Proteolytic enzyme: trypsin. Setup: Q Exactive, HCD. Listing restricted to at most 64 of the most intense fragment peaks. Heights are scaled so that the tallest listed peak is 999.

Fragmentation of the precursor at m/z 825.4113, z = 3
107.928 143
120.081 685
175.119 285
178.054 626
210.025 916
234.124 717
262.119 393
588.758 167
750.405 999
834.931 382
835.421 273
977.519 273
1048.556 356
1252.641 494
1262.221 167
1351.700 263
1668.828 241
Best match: NFSNLETPGYVGFANLPNQVHR
Confidence: high
Could also be: nothing close
Mods: none
Elemental formula: C111H164N32O33
Monoisotopic mass: 2473.2139 Da
Precursor mass error: -0.7 ppm
Matched intensity: 69%
Bond coverage: 8 of 21
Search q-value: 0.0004
Observed mass: 2473.212 Da
Stretches of unproven order: N1-F2, S3-T7, P8-Y10, G12-F13, N15-L16, P17-H21
Labelled peaks:
ion	m/z
y(1)	175.119
y(6)	750.405
y(8)	977.519
y(9)	1048.556
y(11)	1252.641
y(12)	1351.700
y(15)	1668.828
y(15)++	834.931
b(2)	262.119
a(2)	234.124
Imm-F	120.081